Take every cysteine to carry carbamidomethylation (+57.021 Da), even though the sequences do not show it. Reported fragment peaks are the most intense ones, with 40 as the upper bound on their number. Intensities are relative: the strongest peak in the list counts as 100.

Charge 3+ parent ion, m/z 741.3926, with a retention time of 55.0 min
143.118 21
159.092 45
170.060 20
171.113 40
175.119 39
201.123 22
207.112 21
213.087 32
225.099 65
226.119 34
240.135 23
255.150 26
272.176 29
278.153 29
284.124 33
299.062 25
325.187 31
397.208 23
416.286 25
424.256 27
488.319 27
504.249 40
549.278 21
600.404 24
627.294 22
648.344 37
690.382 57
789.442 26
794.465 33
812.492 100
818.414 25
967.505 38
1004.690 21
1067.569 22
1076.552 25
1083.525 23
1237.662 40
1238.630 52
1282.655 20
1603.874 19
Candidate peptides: {"SHPLNVSTETGSSLPDAILGVK": "fairly high"}
Modifications: none | Monoisotopic mass: 2221.1590 Da | Error: -1.4 ppm | Share of listed intensity explained: 35% | Bonds covered: 6 of 21 | Source protein: isopentenyl-diphosphate Delta-isomerase (MMYC01_205914, A0A175W387) | Residues: 113-134 | Taxon: Madurella mycetomatis | Observed mass: 2221.156 Da | Peptide ends: one end was not made by the enzyme
Interpreted peaks: y(4) (416.29) | y(6) (600.40) | y(8) (812.49) | b(2) (225.10) | b(5) (549.28) | b(6) (648.34) | y(8)-H2O (794.47) | b(8)-H2O (818.41) | internal PDA (284.12) | internal PLN (325.19) | internal LPDA (397.21) | internal PLNV (424.26)

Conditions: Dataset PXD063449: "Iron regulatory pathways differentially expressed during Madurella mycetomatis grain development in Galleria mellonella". The sample was obtained from Madurella mycetomatis. Sample details: strain: MM55; material: mycelia; treatment: iron limitation; time: 7 days; medium: iron-deplete yeast nitrogen base with glucose and glutamine, pH 6.5; extract: SDS lysate, FASP tryptic digest. Peptides were produced with trypsin as the protease. The peptide ions were fragmented by HCD; the mass spectrometer was Q Exactive.